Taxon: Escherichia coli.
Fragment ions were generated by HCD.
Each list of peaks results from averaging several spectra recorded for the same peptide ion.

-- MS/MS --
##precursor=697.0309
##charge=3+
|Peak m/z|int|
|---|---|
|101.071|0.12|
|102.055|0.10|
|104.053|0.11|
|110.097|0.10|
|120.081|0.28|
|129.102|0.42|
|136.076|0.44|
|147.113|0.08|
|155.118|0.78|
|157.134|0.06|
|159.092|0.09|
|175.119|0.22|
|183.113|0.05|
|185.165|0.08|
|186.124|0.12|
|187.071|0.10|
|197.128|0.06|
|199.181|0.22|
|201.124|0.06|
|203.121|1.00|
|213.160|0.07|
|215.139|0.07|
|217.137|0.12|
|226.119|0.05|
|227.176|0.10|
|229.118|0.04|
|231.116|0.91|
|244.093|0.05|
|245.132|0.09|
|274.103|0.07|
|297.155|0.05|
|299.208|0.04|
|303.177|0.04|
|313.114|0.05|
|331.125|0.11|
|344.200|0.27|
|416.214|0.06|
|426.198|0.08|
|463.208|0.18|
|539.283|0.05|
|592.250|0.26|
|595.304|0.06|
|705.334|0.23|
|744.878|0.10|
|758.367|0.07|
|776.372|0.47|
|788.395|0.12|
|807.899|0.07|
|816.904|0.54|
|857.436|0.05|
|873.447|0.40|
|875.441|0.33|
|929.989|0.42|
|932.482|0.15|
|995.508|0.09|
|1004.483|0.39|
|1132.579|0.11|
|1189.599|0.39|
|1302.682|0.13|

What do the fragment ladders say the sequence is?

At charge 3+, a precursor m/z of 697.0309 gives a neutral mass of 2088.071 Da.

y ladder, starting at 19.018 for water plus a proton, read from the C-terminus:
y1 175.119: +156.101 = R
y2 303.177: +128.058 = Q
y ion 463.208: +160.031 = a gap that fits C + G (order open)
y ion 592.250: +129.042 = E
y ion 705.334: +113.084 = L/I
y ion 776.372: +71.038 = A
y ion 875.441: +99.069 = V
y ion 1004.483: +129.042 = E
y ion 1132.579: +128.096 = K
y ion 1189.599: +57.020 = G
y ion 1302.682: +113.083 = L/I
Difference between MH+ and the last y ion: 786.40 = an unassigned stretch

The b ladder begins at 1.007 (a proton) and is read from the N-terminus:
b2 231.116: +230.109 = a gap that fits E + T, or M + V (order open)
b3 344.200: +113.084 = L/I

b 344.200 plus y 1302.682 differs from the neutral mass plus two protons by 443.20 = an unassigned stretch

These singly charged ions give only part of the sequence: [230.109 Da]L[443.20 Da]LGKEVALE[160.031 Da]QR. L is written for L/I.

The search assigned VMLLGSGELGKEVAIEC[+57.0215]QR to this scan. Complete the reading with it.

230.109: VM, 230.109 by calculation
443.20: LGSGE, 443.202 by calculation
160.031: C[+57.0215], 160.031 by calculation
Its calculated mass is 2088.071 Da, and the precursor gives 2088.071.

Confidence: firm
Peak labels: 175.119 [y1], 303.177 [y2], 463.208 [y3], 592.250 [y4], 705.334 [y5], 776.372 [y6], 875.441 [y7], 1004.483 [y8], 1132.579 [y9], 1189.599 [y10], 595.304 [y10++], 1302.682 [y11], 744.878 [y13++], 788.395 [y14++], 816.904 [y15++], 873.447 [y16++], 929.989 [y17++], 995.508 [y18++], 231.116 [b2], 344.200 [b3], 758.367 [y6-H2O], 857.436 [y7-H2O], 807.899 [y15-H2O++], 203.121 [a2], 186.124 [int(GK)], 187.071 [int(GE)], 199.181 [int(LL-CO)], 201.124 [int(EV-CO)], 217.137 [int(ML-CO)], 227.176 [int(LL)], 229.118 [int(EV)], 245.132 [int(ML)], 274.103 [int(SGE)], 299.208 [int(LGK)], 331.125 [int(GSGE)], 101.071 [Imm-Q], 102.055 [Imm-E], 104.053 [Imm-M]